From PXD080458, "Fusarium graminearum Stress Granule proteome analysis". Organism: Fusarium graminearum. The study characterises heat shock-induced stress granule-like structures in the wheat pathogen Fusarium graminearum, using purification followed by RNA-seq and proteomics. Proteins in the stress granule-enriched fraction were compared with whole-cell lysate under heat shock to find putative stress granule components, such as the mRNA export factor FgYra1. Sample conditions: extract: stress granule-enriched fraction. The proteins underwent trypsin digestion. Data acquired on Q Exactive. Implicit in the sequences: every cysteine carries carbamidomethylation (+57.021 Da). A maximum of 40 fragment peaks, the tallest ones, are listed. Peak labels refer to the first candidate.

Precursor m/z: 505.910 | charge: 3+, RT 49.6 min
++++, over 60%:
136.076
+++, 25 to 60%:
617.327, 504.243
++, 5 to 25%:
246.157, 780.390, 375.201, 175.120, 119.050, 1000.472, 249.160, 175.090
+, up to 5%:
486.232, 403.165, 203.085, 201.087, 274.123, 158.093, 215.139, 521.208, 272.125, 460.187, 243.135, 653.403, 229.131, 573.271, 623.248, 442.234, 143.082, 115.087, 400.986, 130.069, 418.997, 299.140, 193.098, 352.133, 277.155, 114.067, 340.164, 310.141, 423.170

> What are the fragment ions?
internal-AA-28	115.087
Y immonium	136.076
internal-AA	143.082
y1-17	158.093
a2	175.090
y1	175.120
internal-AE	201.087
b2	203.085
internal-EI-28	215.139
y2-17	229.131
internal-EI	243.135
y2	246.157
internal-YL-28	249.160
internal-AAE	272.125
b3	274.123
internal-YL	277.155
y3	375.201
b4	403.165
y4-18	486.232
y4	504.243
b6	573.271
y5	617.327
y6	780.390
y8	1000.472

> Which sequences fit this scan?
- MAAEIGYYLEEAR (confidence 99%)

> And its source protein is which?
Mitochondrial large ribosomal subunit (FUG_LOCUS179145, A0A2H3GLV3, Gibberella zeae), residues 202 to 214.

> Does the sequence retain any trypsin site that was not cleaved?
Zero missed sites.

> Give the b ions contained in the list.
b2, b3, b4 and b6.

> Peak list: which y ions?
y1, y2, y3, y4, y5, y6 and y8.